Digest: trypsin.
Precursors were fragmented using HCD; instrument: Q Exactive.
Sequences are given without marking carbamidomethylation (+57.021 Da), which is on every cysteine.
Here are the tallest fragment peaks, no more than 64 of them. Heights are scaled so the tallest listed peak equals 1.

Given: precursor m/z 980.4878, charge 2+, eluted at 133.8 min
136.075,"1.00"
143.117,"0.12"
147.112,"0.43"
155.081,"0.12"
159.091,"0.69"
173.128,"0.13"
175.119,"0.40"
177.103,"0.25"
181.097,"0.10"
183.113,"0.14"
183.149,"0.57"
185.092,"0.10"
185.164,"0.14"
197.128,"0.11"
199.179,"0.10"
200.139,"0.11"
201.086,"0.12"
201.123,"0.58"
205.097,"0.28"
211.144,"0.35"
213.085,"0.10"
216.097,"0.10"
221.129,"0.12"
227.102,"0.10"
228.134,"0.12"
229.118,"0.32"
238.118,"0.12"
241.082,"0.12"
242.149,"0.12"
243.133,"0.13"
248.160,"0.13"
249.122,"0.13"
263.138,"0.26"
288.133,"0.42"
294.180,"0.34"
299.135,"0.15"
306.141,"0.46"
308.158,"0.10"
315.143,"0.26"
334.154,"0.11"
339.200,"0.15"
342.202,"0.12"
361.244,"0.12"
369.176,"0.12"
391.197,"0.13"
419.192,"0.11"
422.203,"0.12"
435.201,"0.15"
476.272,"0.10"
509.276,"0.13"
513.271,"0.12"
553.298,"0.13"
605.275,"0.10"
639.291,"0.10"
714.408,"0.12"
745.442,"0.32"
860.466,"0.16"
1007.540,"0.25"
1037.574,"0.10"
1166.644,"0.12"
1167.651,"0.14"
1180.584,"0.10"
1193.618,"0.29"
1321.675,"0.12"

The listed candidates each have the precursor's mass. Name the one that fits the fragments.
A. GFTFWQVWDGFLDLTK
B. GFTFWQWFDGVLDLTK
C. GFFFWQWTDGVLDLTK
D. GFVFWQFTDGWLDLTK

GFTFWQWFDGVLDLTK (B). Ion matches (b and y): 9 for A, 12 for B, 7 for C and 5 for D.

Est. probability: 99%
Identified fragments:
* 147.11 = y1
* 159.09 = immonium W
* 177.10 = a2
* 205.10 = b2
* 248.16 = y2
* 288.13 = b3-H2O
* 306.14 = b3
* 342.20 = int. LDL
* 361.24 = y3
* 419.19 = int. FDGV
* 435.20 = b4-H2O
* 476.27 = y4
* 639.29 = b5
* 745.44 = y7
* 860.47 = y8
* 1007.54 = y9
* 1193.62 = y10
* 1321.68 = y11